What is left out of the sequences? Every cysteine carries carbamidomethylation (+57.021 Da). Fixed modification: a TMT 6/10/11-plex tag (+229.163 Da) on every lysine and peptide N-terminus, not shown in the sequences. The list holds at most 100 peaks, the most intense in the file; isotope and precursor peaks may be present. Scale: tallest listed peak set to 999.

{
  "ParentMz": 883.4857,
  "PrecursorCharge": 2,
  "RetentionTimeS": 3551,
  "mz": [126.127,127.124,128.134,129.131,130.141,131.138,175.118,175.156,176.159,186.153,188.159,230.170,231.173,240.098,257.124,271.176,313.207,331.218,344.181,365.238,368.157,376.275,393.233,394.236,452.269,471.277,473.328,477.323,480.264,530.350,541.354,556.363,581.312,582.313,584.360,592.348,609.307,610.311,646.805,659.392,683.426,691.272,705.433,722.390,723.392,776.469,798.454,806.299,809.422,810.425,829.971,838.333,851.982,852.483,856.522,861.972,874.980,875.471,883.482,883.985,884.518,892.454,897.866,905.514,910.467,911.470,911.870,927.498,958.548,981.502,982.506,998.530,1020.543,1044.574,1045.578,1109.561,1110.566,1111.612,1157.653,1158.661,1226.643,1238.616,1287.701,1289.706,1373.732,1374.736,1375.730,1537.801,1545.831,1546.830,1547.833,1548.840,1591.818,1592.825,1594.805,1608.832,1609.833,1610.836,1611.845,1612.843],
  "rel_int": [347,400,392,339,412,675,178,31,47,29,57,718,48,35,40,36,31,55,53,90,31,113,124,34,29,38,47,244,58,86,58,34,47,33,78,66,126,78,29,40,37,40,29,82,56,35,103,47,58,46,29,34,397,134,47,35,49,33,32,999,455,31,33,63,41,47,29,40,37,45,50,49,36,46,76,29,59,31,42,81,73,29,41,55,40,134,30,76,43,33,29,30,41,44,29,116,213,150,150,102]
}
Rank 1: YSELSTAQQQLIR [0.99]
Chemical formula: C74[13C]4H129N20[15N]O25
Calculated monoisotopic mass: 1764.9573 Da
Precursor mass error: -0.3 ppm
Cleavages seen: 9 of 12
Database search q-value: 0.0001
Source protein: Exportin-T (Xpot, Q9CRT8)
Protein's organism: Mus musculus
Precursor neutral mass: 1764.957 Da
Marked peaks: 175.118 y1, 1044.574 y9, 1157.653 y10, 1373.732 y12, 393.233 b1, 480.264 b2, 609.307 b3, 722.390 b4, 809.422 b5, 910.467 b6, 981.502 b7, 1109.561 b8, 271.176 y2-NH3, 892.454 b6-H2O, 365.238 a1, 452.269 a2, 581.312 a3, 874.980 parent-NH3²⁺, 883.482 parent²⁺, 230.170 tag ion, 126.127 reporter, 127.124 reporter, 128.134 reporter, 129.131 reporter, 130.141 reporter, 131.138 reporter, 231.173 tag ion M+1, 394.236 b1 M+1, 582.313 a3 M+1, 610.311 b3 M+1, 723.392 b4 M+1, 810.425 b5 M+1, 911.470 b6 M+1, 982.506 b7 M+1
Looks chimeric with: M[Oxidation]TGLVDEAIDTK, 2+, precursor 883.98. Ions: 376.275 y1, 477.323 y2, 592.348 y3, 705.433 y4, 776.469 y5, 905.514 y6, 1020.543 y7, 1289.706 y10

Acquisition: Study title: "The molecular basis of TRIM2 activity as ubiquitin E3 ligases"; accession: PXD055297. Species in the dataset: Homo sapiens and Mus musculus. Experimental condition: method: TMT isobaric labelling, high pH reversed-phase fractionation, nanoLC-MS/MS DDA; fraction: fraction 11. Digestion was done with trypsin. Note that fragmentation was by HCD.